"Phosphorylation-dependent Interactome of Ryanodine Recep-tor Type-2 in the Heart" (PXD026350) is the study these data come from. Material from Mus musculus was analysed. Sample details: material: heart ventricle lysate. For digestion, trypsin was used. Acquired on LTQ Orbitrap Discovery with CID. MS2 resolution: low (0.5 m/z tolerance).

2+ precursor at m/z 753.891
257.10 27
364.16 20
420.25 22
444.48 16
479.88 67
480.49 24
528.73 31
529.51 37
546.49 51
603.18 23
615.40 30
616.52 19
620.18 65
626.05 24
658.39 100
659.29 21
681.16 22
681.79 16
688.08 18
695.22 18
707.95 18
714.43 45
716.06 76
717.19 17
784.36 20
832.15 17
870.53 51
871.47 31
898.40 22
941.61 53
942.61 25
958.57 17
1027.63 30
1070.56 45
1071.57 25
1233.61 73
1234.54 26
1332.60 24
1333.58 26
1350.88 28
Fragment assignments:
y4	546.49
y7(2+)	444.48
y8	958.57
y8(2+)	479.88
y10(2+)	626.05
b2	257.10
b3	420.25
b5	620.18
b7	832.15
b11	1332.60
b5-17	603.18
Matches:
* [Carbamidomethyl]-AQYEALVETNRR [moderate]
Measured neutral mass: 1505.767 Da